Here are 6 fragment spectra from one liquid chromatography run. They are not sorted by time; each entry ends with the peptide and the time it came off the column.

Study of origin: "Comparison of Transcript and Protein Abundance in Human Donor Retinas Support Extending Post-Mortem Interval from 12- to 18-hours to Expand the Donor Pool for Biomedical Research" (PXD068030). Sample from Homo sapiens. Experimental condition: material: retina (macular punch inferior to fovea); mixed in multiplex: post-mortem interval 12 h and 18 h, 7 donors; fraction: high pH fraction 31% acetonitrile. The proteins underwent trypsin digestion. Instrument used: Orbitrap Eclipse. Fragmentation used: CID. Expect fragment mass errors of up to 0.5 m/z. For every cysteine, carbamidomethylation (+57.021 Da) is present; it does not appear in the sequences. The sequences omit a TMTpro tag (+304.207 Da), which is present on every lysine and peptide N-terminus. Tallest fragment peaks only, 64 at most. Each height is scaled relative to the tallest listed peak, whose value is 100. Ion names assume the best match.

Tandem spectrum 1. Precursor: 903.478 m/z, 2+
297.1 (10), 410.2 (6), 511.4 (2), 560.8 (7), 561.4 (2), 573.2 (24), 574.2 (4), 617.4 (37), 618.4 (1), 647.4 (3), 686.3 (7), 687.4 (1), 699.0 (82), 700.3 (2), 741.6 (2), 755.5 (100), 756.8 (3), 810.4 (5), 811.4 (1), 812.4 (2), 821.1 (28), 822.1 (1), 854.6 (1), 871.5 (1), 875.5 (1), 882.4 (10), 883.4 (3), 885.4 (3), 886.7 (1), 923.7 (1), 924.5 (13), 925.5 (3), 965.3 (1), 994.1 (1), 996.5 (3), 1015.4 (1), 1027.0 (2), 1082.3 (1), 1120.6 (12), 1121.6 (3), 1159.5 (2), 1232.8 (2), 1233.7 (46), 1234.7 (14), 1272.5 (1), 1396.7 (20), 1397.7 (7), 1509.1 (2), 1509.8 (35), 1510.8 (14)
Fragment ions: 297.1 y2 +MM(+15.99), 410.2 y3 +I, 573.2 y4 +Y, 686.3 y5 +I, 882.4 y7 +PV, 996.5 y8 +N, 1159.5 y9 +Y, 647.4 b4, 810.4 b5 +Y, 924.5 b6 +N, 1120.6 b8 +PV, 1233.7 b9 +I, 1396.7 b10 +Y, 1509.8 b11 +I, 574.2 y4 isotope, 687.4 y5 isotope, 811.4 b5 isotope, 883.4 y7 isotope, 925.5 b6 isotope, 1121.6 b8 isotope, 1234.7 b9 isotope, 1510.8 b11 isotope
Proposed peptide: SAAIYNPVIYIMM(+15.99)
Probability correct: 0.85
Next best: SAAIYNPVIYIM(+15.99)M (0.10)
RT (min): 102.8

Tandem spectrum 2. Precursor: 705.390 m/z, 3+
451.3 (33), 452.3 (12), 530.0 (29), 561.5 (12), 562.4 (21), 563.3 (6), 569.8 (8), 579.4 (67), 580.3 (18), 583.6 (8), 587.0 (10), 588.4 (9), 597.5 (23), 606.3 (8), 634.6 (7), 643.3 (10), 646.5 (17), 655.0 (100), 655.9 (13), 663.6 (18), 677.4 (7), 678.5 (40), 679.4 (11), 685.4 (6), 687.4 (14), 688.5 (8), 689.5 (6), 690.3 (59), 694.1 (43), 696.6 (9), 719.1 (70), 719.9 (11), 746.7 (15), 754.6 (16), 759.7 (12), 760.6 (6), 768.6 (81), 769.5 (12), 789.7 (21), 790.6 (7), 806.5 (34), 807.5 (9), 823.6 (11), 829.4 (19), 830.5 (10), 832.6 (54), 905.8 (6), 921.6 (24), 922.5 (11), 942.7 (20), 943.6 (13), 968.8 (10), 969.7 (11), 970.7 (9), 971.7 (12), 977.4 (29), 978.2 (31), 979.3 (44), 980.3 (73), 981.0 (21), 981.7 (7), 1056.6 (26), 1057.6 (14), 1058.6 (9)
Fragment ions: 451.3 y1 +K, 579.4 y2 +Q, 678.5 y3 +V, 806.5 y4 +Q, 921.6 y5 +D, 530.0 y6 2+ +H, 587.0 y7 2+ +N, 643.3 y8 2+ +L, 829.4 b4, 942.7 b5 +L, 1056.6 b6 +N, 597.5 b7 2+ +H, 655.0 b8 2+ +D, 719.1 b9 2+ +Q, 768.6 b10 2+ +V, 832.6 b11 2+ +Q, 562.4 y2-NH3, 588.4 b7-H2O 2+, 563.3 y2-NH3 isotope, 580.3 y2 isotope, 679.4 y3 isotope, 807.5 y4 isotope, 830.5 b4 isotope, 922.5 y5 isotope, 943.6 b5 isotope, 1057.6 b6 isotope
Proposed peptide: FFTELNHDQVQK
Probability correct: 0.99
RT (min): 59.6

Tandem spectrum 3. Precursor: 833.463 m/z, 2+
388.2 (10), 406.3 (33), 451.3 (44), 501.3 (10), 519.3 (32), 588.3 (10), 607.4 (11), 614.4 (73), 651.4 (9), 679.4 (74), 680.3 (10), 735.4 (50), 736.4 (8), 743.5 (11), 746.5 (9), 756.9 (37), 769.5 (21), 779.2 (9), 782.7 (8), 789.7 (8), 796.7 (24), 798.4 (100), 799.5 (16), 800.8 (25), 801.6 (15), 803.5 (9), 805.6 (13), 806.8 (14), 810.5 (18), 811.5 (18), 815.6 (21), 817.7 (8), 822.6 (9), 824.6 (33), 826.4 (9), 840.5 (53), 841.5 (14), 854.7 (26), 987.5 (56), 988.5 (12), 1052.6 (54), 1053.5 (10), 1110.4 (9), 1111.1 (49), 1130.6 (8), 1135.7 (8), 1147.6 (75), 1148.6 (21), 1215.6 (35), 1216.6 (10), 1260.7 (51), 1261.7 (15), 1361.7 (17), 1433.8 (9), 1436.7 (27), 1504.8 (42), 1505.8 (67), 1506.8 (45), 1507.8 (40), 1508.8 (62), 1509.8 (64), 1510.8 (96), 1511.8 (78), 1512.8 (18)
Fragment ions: 451.3 y1 +K, 614.4 y2 +Y, 743.5 y3 +E, 840.5 y4 +P, 987.5 y5 +F, 1147.6 y6 +C, 1260.7 y7 +I, 406.3 b1 +T, 519.3 b2 +I, 679.4 b3 +C, 826.4 b4 +F, 1052.6 b6 +PE, 1215.6 b7 +Y, 1130.6 y6-NH3, 501.3 b2-H2O, 651.4 a3, 824.6 precursor-H2O 2+, 680.3 b3 isotope, 841.5 y4 isotope, 988.5 y5 isotope, 1053.5 b6 isotope, 1148.6 y6 isotope, 1216.6 b7 isotope, 1261.7 y7 isotope
Proposed peptide: TICFPEYK
Probability correct: 0.99
RT (min): 63.2

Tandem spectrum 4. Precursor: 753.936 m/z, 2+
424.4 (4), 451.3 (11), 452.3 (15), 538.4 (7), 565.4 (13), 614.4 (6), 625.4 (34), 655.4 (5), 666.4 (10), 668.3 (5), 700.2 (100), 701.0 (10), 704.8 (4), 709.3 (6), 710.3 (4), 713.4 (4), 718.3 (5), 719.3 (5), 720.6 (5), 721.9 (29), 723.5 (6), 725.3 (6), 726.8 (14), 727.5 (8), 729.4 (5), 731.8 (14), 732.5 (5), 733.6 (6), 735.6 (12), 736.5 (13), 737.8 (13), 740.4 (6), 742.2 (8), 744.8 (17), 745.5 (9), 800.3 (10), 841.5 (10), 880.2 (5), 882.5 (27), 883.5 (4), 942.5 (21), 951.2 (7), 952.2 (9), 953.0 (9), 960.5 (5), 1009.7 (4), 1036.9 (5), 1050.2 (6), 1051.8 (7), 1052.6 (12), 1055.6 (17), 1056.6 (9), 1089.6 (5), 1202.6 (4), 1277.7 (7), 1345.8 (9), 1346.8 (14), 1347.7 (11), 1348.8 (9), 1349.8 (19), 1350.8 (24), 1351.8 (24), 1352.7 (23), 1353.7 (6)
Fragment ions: 451.3 y1 +K, 538.4 y2 +S, 625.4 y3 +S, 740.4 y4 +D, 841.5 y5 +T, 942.5 y6 +T, 1055.6 y7 +I, 452.3 b1 +F, 565.4 b2 +I, 666.4 b3 +T, 882.5 b5 +TD, 1056.6 b7 +SS, 723.5 y4-NH3, 424.4 a1, 744.8 precursor-H2O 2+, 883.5 b5 isotope
Proposed peptide: FITTDSSK
Probability correct: 0.99
RT (min): 48.9

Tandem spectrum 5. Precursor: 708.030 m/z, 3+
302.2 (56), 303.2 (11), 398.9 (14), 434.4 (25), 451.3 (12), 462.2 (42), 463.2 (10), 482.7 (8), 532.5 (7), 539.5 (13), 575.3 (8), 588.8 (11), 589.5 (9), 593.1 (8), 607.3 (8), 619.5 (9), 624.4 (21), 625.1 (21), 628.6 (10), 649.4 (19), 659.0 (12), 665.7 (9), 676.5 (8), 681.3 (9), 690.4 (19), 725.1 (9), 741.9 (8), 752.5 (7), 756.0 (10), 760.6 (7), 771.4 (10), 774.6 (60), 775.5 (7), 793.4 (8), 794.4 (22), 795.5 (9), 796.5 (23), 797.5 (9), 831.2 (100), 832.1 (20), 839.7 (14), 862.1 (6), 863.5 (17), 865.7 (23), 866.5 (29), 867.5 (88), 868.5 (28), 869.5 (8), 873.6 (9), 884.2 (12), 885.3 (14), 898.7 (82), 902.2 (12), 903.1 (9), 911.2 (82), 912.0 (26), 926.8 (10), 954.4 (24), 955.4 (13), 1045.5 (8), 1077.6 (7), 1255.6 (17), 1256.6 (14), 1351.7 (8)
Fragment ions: 302.2 y2 +PW, 462.2 y3 +C, 575.3 y4 +L, 771.4 y6 +PV, 1045.5 y8 +CN, 1255.6 y10 +PI, 649.4 b4, 796.5 b5 +F, 867.5 b6 +A, 482.7 b7 2+ +P, 1077.6 b8 +I, 539.5 b8 2+, 619.5 b9 2+ +C, 1351.7 b10 +N, 676.5 b10 2+, 725.1 b11 2+ +P, 774.6 b12 2+ +V, 831.2 b13 2+ +L, 911.2 b14 2+ +C, 463.2 y3 isotope, 797.5 b5 isotope, 868.5 b6 isotope, 1256.6 y10 isotope
Proposed peptide: SVSAFAPICNPVLCPW
Probability correct: 0.99
RT (min): 105.3

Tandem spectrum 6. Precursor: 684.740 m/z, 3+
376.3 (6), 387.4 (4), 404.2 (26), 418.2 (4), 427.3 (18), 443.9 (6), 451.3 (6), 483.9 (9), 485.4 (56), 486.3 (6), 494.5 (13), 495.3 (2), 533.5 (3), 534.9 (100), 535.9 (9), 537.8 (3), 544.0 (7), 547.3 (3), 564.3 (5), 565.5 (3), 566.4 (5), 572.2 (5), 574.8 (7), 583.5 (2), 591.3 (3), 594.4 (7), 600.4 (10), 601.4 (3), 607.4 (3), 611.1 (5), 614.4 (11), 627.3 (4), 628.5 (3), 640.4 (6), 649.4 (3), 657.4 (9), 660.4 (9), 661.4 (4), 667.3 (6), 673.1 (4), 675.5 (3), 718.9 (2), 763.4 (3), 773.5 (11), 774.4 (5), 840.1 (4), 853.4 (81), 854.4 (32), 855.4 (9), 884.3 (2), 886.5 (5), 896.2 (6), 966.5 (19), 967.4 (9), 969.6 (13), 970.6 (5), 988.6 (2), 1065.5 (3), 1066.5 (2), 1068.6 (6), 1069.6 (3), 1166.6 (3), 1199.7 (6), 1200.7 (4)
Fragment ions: 627.3 y5, 853.4 y7 +PE, 427.3 y7 2+, 966.5 y8 +L, 483.9 y8 2+, 1065.5 y9 +V, 1166.6 y10 +T, 418.2 b1 +L, 660.4 b3 +LE, 773.5 b4 +I, 886.5 b5 +L, 494.5 b6 2+ +T, 544.0 b7 2+ +V, 1199.7 b8 +L, 600.4 b8 2+, 969.6 b6-H2O, 1068.6 b7-H2O, 534.9 b7-H2O 2+, 661.4 b3 isotope, 774.4 b4 isotope, 854.4 y7 isotope, 967.4 y8 isotope, 970.6 b6-H2O isotope, 1066.5 y9 isotope, 1069.6 b7-H2O isotope, 1200.7 b8 isotope
Proposed peptide: LLEILTVLPEEVHSR
Probability correct: 0.99
RT (min): 98.3